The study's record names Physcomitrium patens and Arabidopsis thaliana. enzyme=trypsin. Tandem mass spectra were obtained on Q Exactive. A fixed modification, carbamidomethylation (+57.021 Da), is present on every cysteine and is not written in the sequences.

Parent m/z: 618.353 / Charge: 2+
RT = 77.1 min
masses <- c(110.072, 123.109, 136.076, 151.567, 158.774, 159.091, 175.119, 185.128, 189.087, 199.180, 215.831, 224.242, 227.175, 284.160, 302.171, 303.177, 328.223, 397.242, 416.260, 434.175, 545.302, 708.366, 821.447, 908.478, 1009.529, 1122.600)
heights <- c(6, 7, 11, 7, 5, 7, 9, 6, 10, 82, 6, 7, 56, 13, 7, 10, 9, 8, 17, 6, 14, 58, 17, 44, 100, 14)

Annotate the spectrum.
y1 = 175.119, y3 = 303.177, y4 = 416.260, y5 = 545.302, y6 = 708.366, y7 = 821.447, y8 = 908.478, y9 = 1009.529, y10 = 1122.600, b2 = 227.175, b3 = 328.223, b4-H2O = 397.242, a2 = 199.180, internal TS = 189.087, internal LTS-H2O = 284.160, internal LTS = 302.171, Imm-Y = 136.076

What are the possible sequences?
ILTSLYELGAR
Chance of being right: 99%

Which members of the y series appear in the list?
y1, y3, y4, y5, y6, y7, y8, y9 and y10.